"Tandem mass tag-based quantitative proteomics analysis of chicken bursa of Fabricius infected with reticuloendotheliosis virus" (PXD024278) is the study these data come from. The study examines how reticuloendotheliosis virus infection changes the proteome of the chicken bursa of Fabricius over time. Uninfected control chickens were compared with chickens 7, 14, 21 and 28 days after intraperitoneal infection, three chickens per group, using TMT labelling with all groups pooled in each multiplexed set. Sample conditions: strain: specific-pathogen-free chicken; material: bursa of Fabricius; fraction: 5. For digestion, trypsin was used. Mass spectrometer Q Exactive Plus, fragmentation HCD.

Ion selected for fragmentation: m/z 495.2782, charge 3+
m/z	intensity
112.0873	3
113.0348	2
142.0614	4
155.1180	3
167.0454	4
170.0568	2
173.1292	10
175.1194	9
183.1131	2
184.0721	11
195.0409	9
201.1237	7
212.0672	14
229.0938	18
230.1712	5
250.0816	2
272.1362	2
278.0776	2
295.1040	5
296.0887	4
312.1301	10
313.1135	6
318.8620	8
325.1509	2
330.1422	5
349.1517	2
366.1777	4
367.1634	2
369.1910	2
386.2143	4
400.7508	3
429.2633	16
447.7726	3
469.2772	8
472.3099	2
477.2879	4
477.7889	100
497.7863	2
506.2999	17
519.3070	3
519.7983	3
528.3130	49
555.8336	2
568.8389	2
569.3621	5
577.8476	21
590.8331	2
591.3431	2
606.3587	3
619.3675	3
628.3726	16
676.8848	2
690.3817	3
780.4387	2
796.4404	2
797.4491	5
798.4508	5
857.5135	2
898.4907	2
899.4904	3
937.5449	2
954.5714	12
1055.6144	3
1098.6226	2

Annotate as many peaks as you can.
y1+	175.1194
y3+	386.2143
y5++	400.7508
y6+	857.5135
y6++	429.2633
y7+	954.5714
y7++	477.7889
y8+	1055.6144
y8++	528.3130
y9++	577.8476
y10++	628.3726
b2+	229.0938
b3+	330.1422
b9+	1098.6226
y2-NH3+	272.1362
y3-NH3+	369.1910
y7-NH3+	937.5449
y7-NH3++	469.2772
y8-H2O++	519.3070
y8-NH3++	519.7983
y9-H2O++	568.8389
y10-H2O++	619.3675
y11-NH3++	676.8848
b2-NH3+	212.0672
b3-H2O+	312.1301
b3-NH3+	313.1135
TV-CO internal	173.1292
TV-H2O internal	183.1131
TV internal	201.1237
GGK[TMT6plex] internal	472.3099
K[TMT6plex]PN internal	569.3621
R-NH3 immonium	112.0873
tag ion	230.1712

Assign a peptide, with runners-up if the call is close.
NNTVTPGGK[TMT6plex]PNR, 0.99

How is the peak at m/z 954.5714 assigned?
m/z 954.5714 is labelled y7+, which refers to the last 7 residues (PGGKPNR), charge 1+.